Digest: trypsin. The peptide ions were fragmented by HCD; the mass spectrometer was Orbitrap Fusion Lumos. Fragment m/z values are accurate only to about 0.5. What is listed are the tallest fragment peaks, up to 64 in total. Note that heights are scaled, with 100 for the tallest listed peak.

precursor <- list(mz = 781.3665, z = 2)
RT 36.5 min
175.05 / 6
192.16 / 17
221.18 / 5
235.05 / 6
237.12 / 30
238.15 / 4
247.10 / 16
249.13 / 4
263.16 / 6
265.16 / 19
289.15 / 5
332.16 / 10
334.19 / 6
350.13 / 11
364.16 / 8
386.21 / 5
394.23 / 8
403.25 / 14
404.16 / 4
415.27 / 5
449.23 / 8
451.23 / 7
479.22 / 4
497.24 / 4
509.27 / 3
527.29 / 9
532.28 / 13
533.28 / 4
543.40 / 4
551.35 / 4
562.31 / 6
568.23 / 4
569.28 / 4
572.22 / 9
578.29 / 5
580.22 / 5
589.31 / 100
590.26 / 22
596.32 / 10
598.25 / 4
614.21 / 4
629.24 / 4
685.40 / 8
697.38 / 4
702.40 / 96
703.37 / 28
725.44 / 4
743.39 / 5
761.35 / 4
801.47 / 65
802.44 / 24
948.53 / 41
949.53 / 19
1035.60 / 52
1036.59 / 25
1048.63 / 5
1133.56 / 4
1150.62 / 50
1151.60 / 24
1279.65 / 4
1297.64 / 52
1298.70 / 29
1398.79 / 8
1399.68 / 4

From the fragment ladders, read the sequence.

The precursor at m/z 781.3665 with charge 2+ has a neutral mass of 1560.718 Da.

With water plus a proton (19.018) as the starting point, the y ladder from the C-terminus reads:
y1 175.05: +156.03 = R
y2 289.15: +114.10 = N
y3 403.25: +114.10 = N
y4 532.28: +129.03 = E
y5 589.31: +57.03 = G
y6 702.40: +113.09 = L/I
y7 801.47: +99.07 = V
y8 948.53: +147.06 = F
y9 1035.60: +87.07 = S
y10 1150.62: +115.02 = D
y11 1297.64: +147.02 = F
y12 1398.79: +101.15 = T
The whole peptide (MH+) lies 162.94 above the last y ion, matching Y

b ladder, read from the N-terminal end, beginning with a proton (1.007):
b2 265.16: +264.15 = possibly T + Y (order not shown)
b4 527.29: +262.13 = possibly D + F, or D + M(+15.99), or M + M, or V + Y (order not shown)
b5 614.21: +86.92 = S
b6 761.35: +147.14 = F

Peptide: YTFDSFVIGENNR | calculated mass: 1560.721 Da. The mass differences alone cannot distinguish L from I.

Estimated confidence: near certain, 99%
Peak identities: 175.05 is y1, 289.15 is y2, 403.25 is y3, 532.28 is y4, 589.31 is y5, 702.40 is y6, 801.47 is y7, 948.53 is y8, 1035.60 is y9, 1150.62 is y10, 1297.64 is y11, 1398.79 is y12, 265.16 is b2, 527.29 is b4, 614.21 is b5, 761.35 is b6, 386.21 is y3-NH3, 572.22 is y5-NH3, 685.40 is y6-NH3, 1133.56 is y10-NH3, 1279.65 is y11-H2O, 247.10 is b2-H2O, 394.23 is b3-H2O, 509.27 is b4-H2O, 596.32 is b5-H2O, 743.39 is b6-H2O, 237.12 is a2, 404.16 is y3 M+1, 533.28 is y4 M+1, 590.26 is y5 M+1, 703.37 is y6 M+1, 802.44 is y7 M+1, 949.53 is y8 M+1, 1036.59 is y9 M+1, 1151.60 is y10 M+1, 1298.70 is y11 M+1, 1399.68 is y12 M+1